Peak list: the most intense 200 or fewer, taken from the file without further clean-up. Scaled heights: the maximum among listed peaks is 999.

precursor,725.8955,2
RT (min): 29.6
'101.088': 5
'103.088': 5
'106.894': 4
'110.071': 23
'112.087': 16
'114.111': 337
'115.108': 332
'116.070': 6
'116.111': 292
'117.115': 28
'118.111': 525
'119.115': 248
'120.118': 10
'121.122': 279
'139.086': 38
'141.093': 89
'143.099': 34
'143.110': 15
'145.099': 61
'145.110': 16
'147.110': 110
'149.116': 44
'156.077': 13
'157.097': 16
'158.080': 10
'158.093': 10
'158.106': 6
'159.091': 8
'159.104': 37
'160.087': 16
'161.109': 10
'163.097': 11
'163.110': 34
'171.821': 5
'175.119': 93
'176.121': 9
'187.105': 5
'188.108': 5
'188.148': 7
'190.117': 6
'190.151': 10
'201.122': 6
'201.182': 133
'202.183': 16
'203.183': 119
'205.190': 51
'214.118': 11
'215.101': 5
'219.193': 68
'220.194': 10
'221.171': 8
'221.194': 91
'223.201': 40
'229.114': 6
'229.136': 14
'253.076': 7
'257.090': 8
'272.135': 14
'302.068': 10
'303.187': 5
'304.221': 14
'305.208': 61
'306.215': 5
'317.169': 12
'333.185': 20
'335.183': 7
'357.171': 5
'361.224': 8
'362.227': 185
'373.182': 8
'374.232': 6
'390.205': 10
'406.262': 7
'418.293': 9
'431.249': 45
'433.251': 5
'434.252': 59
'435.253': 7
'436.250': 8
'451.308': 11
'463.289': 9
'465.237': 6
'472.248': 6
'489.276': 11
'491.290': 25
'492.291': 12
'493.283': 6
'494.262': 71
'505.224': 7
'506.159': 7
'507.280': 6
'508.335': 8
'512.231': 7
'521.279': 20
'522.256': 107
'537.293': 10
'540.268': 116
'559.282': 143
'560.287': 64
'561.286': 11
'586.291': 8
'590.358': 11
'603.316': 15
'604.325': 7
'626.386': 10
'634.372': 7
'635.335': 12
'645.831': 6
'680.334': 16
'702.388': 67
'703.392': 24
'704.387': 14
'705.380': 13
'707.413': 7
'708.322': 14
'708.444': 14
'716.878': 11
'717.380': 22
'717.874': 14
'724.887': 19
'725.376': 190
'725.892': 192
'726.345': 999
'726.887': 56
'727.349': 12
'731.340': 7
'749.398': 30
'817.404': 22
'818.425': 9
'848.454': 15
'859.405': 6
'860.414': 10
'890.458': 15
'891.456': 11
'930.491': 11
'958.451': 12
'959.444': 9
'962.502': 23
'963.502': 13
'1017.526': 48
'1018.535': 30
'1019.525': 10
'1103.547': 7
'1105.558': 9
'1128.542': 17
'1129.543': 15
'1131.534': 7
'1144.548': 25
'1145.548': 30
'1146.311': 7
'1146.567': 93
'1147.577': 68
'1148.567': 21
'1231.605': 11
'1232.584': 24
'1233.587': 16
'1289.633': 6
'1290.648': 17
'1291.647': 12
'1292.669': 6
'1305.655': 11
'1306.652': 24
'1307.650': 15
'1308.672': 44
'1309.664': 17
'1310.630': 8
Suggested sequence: [iTRAQ8plex]-ESLDVNVTNR
Certainty: 99%
Chemical formula: C53[13C]7H103N18[15N]O22; Error: +2.4 ppm; Cleavages seen: 8 of 9; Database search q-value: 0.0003; Precursor neutral mass: 1449.776 Da; Order not fixed by the main ion series: T8-N9
Explained peaks: immonium R-NH3 112.087, reporter 114.111, reporter 115.108, reporter 116.111, reporter 117.115, reporter 118.111, reporter 119.115, reporter 120.118, reporter 121.122, y1-NH3 158.093, y1 175.119, y1+i 176.121, y2-NH3 272.135, whole tag 305.208, y3-NH3 373.182, y3 390.205, a1 406.262, b1 434.252, b1+i 435.253, y4-NH3 472.248, y4 489.276, a2 493.283, b2 521.279, y5-NH3 586.291, y5 603.316, y5+i 604.325, b3 634.372, y6 702.388, y6+i 703.392, precursor-H2O²⁺ 716.878, precursor-NH3²⁺ 717.380, precursor²⁺ 725.892, b4 749.398, y7 817.404, b5 848.454, y8 930.491, b6 962.502, b6+i 963.502, y9 1017.526, y9+i 1018.535

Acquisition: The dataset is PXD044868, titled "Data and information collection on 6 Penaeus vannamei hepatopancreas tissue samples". The sample comes from Penaeus vannamei. Sample conditions: material: hepatopancreas; treatment: white spot syndrome virus infection; time: 12 h post infection. Enzymatic digestion was performed using trypsin. The instrument used was Q Exactive HF.